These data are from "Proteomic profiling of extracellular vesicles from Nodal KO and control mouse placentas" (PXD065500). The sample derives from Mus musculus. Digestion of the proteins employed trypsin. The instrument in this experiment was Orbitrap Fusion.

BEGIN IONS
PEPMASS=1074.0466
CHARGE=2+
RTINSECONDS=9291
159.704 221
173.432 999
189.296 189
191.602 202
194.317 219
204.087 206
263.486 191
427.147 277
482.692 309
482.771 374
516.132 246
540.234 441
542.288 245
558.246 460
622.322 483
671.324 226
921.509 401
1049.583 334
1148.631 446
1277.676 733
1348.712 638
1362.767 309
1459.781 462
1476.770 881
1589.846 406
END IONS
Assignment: EGEELIQAEVQSLVEAFQK
Assignment confidence: 90%
PTMs: none; Molecular formula: C94H151N23O34; Cleavages seen: 7 of 18; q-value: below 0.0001; Species: Mus musculus; Order taken from the database: E1-L5, V10-Q11, S12-V14, E15-K19
Peak labels: 622.322 y5; 921.509 y8; 1148.631 y10; 1277.676 y11; 1348.712 y12; 1476.770 y13; 1589.846 y14; 558.246 b5; 671.324 b6; 427.147 b4-H2O; 540.234 b5-H2O